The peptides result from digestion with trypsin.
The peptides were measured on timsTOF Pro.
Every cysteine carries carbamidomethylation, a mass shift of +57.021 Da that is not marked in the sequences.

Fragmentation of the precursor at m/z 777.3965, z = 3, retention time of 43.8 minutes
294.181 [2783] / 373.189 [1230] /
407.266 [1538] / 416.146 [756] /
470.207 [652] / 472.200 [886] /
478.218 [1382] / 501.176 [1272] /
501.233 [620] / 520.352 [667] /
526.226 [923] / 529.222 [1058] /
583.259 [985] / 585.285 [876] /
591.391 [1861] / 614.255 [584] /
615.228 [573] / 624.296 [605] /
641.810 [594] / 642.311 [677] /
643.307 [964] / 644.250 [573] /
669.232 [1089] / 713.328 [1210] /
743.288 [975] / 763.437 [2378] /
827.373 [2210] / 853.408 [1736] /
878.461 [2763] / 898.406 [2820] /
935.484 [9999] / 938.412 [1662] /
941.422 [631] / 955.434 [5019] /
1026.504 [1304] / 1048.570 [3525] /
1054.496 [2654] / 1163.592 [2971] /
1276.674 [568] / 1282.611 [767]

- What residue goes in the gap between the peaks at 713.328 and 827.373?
  Delta = 114.045; match: asparagine (N) (residue mass 114.043).

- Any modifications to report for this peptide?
  No, nothing to report.

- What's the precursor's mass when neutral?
  2329.168 Da; that is (m/z − 1.00728) times 3.

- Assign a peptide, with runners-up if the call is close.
  VICGPGENAGVIDIGDGDAIIFK
Confidence: high
Also possible: none in contention

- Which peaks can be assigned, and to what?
  - y2+, 294.181
- b3+, 373.189
- y3+, 407.266
- y4+, 520.352
- int(PGENAG), 526.226
- y5+, 591.391
- b7+, 713.328
- y7+, 763.437
- b8+, 827.373
- y8+, 878.461
- b9+, 898.406
- y9+, 935.484
- b10-NH3+, 938.412
- b10+, 955.434
- a11+, 1026.504
- y10+, 1048.570
- b11+, 1054.496
- y11+, 1163.592
- y12+, 1276.674
- b13+, 1282.611